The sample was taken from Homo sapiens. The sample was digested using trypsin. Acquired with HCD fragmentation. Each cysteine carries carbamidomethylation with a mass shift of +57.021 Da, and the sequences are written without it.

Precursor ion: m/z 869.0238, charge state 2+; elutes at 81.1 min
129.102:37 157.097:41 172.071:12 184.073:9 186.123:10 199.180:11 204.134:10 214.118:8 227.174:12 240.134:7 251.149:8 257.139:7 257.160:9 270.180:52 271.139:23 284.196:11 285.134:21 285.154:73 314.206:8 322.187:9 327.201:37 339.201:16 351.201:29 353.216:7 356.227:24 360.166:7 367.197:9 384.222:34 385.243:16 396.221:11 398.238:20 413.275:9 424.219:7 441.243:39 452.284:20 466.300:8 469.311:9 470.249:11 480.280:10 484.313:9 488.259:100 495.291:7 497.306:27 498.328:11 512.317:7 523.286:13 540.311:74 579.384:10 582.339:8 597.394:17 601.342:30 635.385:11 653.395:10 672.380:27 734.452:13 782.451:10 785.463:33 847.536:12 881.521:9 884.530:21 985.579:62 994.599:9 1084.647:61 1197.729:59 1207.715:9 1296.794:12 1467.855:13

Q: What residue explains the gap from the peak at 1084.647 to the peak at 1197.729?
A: Spacing 113.082 -> leucine or isoleucine (L/I), residue mass 113.084.

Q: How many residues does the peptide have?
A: Residue count: 16.

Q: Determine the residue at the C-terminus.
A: Residue: lysine (K).

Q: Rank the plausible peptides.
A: [Carbamyl]-LLGNVLVTVLAIHFGK - very high

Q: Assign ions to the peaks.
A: a1 129.102, b1 157.097, GN internal 172.071, y2-H2O 186.123, y2 204.134, NV internal 214.118, IH internal 251.149, HF-CO internal 257.139, b2 270.180, GNV internal 271.139, VLA internal 284.196, HF internal 285.134, LGN internal 285.154, LVT internal 314.206, AIH internal 322.187, b3 327.201, y3 351.201, LGNV internal 384.222, TVLA internal 385.243, VLVT internal 413.275, b4-NH3 424.219, b4 441.243, y4-H2O 470.249, y4 488.259, a5 512.317, b5-NH3 523.286, b5 540.311, y5 601.342, b6-H2O 635.385, b6 653.395, y6 672.380, y7 785.463, y8 884.530, y9 985.579, y10 1084.647, y11 1197.729, y12 1296.794, y14 1467.855